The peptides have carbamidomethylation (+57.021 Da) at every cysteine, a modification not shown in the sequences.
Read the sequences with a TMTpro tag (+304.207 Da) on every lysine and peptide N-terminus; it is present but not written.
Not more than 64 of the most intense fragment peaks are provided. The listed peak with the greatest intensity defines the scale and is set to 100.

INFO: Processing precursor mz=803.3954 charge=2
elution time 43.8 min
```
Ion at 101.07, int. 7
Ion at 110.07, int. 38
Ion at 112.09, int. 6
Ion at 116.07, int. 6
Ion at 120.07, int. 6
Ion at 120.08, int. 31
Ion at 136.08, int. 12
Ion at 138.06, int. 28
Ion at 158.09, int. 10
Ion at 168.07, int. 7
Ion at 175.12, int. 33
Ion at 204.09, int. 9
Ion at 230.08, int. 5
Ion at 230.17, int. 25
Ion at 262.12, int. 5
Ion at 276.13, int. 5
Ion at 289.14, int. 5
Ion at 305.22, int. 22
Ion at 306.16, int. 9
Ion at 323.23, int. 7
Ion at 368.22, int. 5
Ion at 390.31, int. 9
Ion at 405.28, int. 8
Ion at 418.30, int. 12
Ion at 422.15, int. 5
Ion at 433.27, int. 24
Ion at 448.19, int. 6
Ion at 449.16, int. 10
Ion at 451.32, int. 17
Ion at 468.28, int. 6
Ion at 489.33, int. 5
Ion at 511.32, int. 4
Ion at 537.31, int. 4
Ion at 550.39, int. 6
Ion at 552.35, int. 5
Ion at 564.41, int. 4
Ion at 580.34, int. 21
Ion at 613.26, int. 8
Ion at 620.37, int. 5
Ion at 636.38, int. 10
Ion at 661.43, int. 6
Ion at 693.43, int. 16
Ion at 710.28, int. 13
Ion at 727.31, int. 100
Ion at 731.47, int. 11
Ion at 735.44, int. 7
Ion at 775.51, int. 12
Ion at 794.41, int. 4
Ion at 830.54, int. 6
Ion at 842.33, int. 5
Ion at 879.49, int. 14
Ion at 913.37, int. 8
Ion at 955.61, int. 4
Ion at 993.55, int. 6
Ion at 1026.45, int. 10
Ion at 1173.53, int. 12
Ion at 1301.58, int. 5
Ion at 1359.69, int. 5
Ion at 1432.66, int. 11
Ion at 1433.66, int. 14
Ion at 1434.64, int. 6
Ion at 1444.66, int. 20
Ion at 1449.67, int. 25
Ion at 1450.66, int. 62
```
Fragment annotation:
175.12: y1 +R
306.16: y2 +M
613.26: y4 +FC
727.31: y5 +N
842.33: y6 +D
913.37: y7 +A
1026.45: y8 +I
1173.53: y9 +F
433.27: b1 +Q
580.34: b2 +F
693.43: b3 +I
879.49: b5 +AD
993.55: b6 +N
158.09: y1-17
289.14: y2-17
449.16: y3-17
710.28: y5-17
448.19: y7-18^2+
405.28: a1
552.35: a2
230.08: internal-DN
262.12: internal-NF
422.15: internal-NFC
101.07: immonium Q
112.09: immonium R-17
120.08: immonium F
305.22: whole tag
Top candidate: QFIADNFCMR
Certainty: 0.99
Modified residues: only the fixed ones; Calculated mass: 1604.7764 Da; Error: -0.1 ppm; Cleavages seen: 8 of 9; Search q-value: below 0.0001; Protein: Syntaxin-binding protein 5-like (Stxbp5l, Q5DQR4); Neutral mass: 1604.776 Da; Residues the ladder does not order: F7-C8

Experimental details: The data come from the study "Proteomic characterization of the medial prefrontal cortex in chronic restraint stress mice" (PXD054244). Sample source (organism): Mus musculus. The sample: material: medial prefrontal cortex. The protein sample was treated with trypsin for digestion. Measured on Orbitrap Fusion Lumos.